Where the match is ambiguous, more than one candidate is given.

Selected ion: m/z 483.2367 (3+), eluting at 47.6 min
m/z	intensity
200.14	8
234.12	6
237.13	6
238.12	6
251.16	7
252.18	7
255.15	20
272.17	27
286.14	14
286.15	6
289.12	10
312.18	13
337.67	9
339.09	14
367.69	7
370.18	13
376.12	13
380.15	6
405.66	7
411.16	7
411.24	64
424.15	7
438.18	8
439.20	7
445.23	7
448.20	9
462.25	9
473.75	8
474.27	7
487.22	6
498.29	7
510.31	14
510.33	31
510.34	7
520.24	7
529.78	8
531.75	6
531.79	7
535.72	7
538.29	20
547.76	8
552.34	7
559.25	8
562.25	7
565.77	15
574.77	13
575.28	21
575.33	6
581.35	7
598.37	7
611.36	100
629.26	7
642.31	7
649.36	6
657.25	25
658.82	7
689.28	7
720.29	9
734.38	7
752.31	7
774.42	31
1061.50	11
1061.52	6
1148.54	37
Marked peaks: 312.18 y2; 411.24 y3; 510.31 y4; 611.36 y5; 774.42 y6; 445.23 y7(2+); 473.75 y8(2+); 1061.50 y9; 1148.54 y10; 574.77 y10(2+); 559.25 b5; 565.77 y10-H2O(2+); 272.17 a2; 237.13 internal-VH; 380.15 internal-DYT
Best candidate: WLSDGDYTVVHR
Confidence: almost certain, 99%
Could also be: nothing close
Modified residues: none | Calculated monoisotopic mass: 1446.6892 Da | Mass error: -0.6 ppm | Matched intensity: 44% | Bonds covered: 9 of 11 | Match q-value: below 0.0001 | Protein: GCN5-related N-acetyltransferase (Fjoh_4884, A5FA95)

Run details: The analysed material came from Flavobacterium johnsoniae. The sample: medium: CYE medium. Proteins were digested with trypsin. Instrument = timsTOF Pro.